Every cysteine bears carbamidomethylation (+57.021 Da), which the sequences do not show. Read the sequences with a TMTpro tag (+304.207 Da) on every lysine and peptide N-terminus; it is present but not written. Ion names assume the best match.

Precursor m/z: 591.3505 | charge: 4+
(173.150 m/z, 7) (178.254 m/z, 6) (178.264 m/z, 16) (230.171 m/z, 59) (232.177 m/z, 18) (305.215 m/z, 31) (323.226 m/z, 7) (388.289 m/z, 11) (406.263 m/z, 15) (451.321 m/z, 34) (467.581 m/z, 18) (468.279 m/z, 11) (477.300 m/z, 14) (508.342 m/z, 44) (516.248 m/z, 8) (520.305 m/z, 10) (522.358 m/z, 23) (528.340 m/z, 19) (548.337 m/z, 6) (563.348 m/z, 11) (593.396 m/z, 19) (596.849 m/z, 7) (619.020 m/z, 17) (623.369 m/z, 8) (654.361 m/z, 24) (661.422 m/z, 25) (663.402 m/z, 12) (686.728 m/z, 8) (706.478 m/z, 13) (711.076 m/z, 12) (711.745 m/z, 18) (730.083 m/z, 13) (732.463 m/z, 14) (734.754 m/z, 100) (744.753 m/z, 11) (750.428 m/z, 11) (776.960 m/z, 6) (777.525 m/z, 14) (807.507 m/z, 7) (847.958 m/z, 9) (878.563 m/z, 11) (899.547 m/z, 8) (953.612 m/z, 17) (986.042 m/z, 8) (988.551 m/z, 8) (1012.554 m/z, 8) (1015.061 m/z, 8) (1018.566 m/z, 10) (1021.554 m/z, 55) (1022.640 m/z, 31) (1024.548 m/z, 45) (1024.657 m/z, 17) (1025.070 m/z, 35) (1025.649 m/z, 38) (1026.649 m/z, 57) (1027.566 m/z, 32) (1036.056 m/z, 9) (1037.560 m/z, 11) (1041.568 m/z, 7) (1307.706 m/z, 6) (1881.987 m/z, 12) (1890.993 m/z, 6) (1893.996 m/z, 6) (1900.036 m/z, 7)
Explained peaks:
| m/z | ion |
|---|---|
| 451.321 | y_1 |
| 508.342 | y_2 |
| 623.369 | y_3 |
| 528.340 | y_4(2+) |
| 468.279 | b_1 |
| 596.849 | b_4(2+) |
| 1307.706 | b_5 |
| 654.361 | b_5(2+) |
| 619.020 | b_7(3+) |
| 305.215 | whole tag |
Likeliest peptide: YKYEDKDGK [probable]
Molecular formula: C83[13C]28H176N16[15N]8O30 | Calculated monoisotopic mass: 2361.3686 Da | Intensity explained: 17% | Cleavages seen: 6 of 8 | Species: Mus musculus | Neutral mass: 2361.373 Da

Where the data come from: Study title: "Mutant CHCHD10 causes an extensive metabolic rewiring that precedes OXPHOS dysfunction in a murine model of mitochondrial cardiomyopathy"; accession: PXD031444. In terms of species, the sample is from Mus musculus. Recorded for this sample: material: heart. The peptides come from proteins digested with trypsin. MS instrument: Orbitrap Fusion Lumos | fragmentation: HCD.